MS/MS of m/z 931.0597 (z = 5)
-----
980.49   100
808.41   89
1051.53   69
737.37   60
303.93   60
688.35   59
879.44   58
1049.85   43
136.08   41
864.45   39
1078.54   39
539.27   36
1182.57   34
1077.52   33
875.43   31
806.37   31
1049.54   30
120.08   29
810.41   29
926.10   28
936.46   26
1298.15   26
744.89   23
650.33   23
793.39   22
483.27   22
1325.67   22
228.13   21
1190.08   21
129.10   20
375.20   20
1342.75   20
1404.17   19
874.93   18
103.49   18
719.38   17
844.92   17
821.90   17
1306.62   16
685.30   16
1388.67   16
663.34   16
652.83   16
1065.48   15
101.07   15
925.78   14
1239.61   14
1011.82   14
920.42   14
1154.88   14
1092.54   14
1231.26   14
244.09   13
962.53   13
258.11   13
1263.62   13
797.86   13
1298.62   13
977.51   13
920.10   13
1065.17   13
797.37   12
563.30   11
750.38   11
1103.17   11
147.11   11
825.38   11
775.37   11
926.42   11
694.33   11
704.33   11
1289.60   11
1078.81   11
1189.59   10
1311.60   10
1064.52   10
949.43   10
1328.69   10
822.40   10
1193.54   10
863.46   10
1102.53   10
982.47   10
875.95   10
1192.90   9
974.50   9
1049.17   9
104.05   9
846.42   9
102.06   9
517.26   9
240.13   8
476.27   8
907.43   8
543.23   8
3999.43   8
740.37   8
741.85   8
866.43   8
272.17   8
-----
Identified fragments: y2 = 272.17, y4 = 483.27, y8 = 980.49, y9 = 1077.52, y9²⁺ = 539.27, y11²⁺ = 652.83, y12²⁺ = 688.35, y13²⁺ = 744.89, y14²⁺ = 810.41, y15²⁺ = 874.93, y27³⁺ = 1102.53, y30³⁺ = 1192.90, y32³⁺ = 1263.62, b7 = 750.38, b8 = 863.46, b9 = 962.53, b21²⁺ = 1189.59, b21³⁺ = 793.39, b23²⁺ = 1306.62, b24³⁺ = 925.78, y15-NH3²⁺ = 866.43, y20-NH3²⁺ = 1193.54, immonium Q = 101.07, immonium E = 102.06, immonium M = 104.05, immonium F = 120.08, immonium Y = 136.08, y15²⁺ M+1 = 875.43
Matches: {"SKTYGNVLVLDGVIQC[+57.0215]TERDEFSYQEMIANLPLC[+57.0215]SHPNPR": "90%"}
Mods: carbamidomethylation on C16 and carbamidomethylation on C34 | Formula: C201H316N56O65S3 | Error: +6.8 ppm | Explained intensity: 31% | Bonds covered: 17 of 39 | Neutral mass: 4650.262 Da | Residues whose order the peaks leave open: S1-V7, D11-V13, I14-E21, F22-S23, N30-L31, L33-H36, P37-N38, P39-R40

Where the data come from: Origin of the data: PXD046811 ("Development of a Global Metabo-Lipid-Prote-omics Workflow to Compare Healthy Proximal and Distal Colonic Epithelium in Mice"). This sample is of Mus musculus origin. Experimental condition: genotype: wild type; health: healthy. enzyme=trypsin. Acquisition details: instrument Q Exactive HF-X, fragmentation HCD.